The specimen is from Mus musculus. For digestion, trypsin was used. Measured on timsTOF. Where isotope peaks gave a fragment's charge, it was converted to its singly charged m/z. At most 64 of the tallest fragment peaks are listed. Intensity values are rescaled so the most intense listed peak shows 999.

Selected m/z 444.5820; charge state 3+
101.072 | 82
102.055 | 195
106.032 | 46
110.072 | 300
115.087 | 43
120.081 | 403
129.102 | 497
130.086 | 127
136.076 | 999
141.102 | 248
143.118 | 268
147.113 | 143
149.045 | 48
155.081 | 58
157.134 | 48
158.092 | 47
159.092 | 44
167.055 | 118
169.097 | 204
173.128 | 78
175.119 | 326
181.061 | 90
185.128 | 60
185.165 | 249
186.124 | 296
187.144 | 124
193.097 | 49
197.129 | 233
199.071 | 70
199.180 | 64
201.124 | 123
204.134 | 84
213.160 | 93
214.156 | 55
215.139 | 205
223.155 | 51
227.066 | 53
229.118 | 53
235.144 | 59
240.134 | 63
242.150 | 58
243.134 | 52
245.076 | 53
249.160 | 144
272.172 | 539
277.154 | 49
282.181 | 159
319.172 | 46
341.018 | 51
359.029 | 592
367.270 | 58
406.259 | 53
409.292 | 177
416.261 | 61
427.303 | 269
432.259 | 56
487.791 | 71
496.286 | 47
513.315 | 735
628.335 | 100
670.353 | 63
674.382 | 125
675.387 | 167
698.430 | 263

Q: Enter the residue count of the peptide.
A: Residue count: 10.

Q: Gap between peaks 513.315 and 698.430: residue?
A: With a residue mass of 185.116, lysine (K) with carbamidomethylation matches the gap of 185.115.

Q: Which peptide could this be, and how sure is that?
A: EDLYLK[+57.0215]PIQR (0.90)

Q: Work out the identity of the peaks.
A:
* 101.072 = immonium Q
* 102.055 = a1
* 136.076 = immonium Y
* 158.092 = y1-NH3
* 175.119 = y1
* 227.066 = b2-H2O
* 245.076 = b2
* 406.259 = y6^2
* 416.261 = y3
* 487.791 = y7^2
* 496.286 = y4-NH3
* 513.315 = y4
* 698.430 = y5

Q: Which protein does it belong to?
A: Elongation factor 2 (Eef2, P58252), residues 440 to 449.